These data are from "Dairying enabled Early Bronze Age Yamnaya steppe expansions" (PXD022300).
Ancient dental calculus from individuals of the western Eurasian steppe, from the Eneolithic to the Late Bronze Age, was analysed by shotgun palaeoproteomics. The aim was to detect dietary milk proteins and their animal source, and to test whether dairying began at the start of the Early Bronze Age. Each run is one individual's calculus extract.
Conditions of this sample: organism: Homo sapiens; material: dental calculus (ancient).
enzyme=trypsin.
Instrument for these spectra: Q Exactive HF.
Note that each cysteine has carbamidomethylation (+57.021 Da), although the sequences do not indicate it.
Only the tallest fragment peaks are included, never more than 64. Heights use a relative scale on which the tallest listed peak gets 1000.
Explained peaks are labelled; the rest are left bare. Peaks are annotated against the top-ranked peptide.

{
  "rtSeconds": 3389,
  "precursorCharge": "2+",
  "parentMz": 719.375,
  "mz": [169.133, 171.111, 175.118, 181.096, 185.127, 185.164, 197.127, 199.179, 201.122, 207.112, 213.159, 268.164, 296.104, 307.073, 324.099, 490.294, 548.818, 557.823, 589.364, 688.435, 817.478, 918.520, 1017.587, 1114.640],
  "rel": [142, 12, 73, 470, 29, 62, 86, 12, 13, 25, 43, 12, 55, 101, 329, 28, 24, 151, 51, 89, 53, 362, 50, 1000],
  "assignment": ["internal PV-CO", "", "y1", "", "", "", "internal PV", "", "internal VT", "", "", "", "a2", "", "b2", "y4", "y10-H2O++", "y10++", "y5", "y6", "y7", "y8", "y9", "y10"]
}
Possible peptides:
  YCPVTEVVTTLR | 0.99
Modifications: only the fixed ones | Calculated monoisotopic mass: 1436.7334 Da | Matched intensity: 77% | Backbone bonds with an ion: 8 of 11 | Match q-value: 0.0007 | Neutral mass: 1436.735 Da